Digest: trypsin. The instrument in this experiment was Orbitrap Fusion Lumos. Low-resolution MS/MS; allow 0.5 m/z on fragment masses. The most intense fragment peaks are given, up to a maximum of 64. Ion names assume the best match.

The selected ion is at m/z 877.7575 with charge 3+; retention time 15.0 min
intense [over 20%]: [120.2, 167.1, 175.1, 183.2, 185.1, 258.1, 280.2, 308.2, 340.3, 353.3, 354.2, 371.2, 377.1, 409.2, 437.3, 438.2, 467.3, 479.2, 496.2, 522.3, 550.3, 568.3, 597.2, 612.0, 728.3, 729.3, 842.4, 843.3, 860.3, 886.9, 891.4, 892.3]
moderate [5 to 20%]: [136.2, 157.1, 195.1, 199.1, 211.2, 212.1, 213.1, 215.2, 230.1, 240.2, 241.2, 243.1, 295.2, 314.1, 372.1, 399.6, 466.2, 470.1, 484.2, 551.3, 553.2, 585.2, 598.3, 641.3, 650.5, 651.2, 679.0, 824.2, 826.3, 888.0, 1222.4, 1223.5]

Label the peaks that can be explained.
y15^2 886.9, y5 597.2, y4 496.2, y6 728.3, y7 891.4, b3 371.2, b7-H2O 842.4, y4-NH3 or b8^2 479.2, b2 258.1, b7 860.3, y7 isotope 892.3, y6 isotope 729.3, b4-NH3 467.3, y1 175.1, b5-NH3 568.3, immonium F 120.2, y10^2 612.0, a2 230.1, y10 1222.4, b3 isotope 372.1, y5 isotope 598.3, b4 484.2, b5 585.2, y10 isotope 1223.5, b4-H2O 466.2, immonium Y 136.2

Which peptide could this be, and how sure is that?
QELLTC[+57.0215]DPPLELPSFYMTPSHR
Posterior probability: 99%

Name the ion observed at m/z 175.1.
m/z: 175.1 | Ion: y1 | Description: the last residue (R), charge 1+